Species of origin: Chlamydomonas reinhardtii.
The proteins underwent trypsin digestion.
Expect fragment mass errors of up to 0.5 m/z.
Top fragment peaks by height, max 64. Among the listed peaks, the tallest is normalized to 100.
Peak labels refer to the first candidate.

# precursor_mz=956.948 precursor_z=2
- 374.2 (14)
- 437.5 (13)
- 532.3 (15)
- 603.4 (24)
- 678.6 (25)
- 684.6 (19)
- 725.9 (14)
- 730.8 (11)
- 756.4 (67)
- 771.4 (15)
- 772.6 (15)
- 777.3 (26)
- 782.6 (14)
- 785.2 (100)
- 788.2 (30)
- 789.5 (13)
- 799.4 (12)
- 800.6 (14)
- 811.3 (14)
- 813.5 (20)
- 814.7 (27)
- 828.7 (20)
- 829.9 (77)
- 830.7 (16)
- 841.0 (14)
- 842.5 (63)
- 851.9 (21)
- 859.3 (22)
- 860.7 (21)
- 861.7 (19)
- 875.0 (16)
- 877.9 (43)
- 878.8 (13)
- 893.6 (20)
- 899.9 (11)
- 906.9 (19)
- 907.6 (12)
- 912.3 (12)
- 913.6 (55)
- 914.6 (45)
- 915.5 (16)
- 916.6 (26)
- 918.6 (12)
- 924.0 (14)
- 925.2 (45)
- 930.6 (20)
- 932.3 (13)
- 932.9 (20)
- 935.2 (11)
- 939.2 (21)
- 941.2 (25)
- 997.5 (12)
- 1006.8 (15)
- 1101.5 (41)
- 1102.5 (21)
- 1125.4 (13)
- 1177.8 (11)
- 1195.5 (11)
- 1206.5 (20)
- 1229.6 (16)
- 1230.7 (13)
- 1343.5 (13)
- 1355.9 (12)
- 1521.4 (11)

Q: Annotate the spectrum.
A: 374.2 is y3 | 532.3 is y5 | 603.4 is y6 | 756.4 is y17(2+) | 771.4 is y9-NH3 | 785.2 is y18(2+) | 788.2 is y9 | 842.5 is y19(2+) | 859.3 is y10 | 877.9 is y20(2+) | 913.6 is y21(2+) | 916.6 is y11 | 997.5 is b11 | 1101.5 is y13 | 1102.5 is y13 iso1 | 1125.4 is b13 | 1229.6 is y14 | 1230.7 is y14 iso1

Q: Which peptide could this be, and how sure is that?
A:
- SAADGPGQQGQGAGGAASAAQR | 0.99

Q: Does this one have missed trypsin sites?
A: No.

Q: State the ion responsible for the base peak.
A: Identity of m/z 785.2: y18(2+) - the last 18 residues (GPGQQGQGAGGAASAAQR), charge 2+.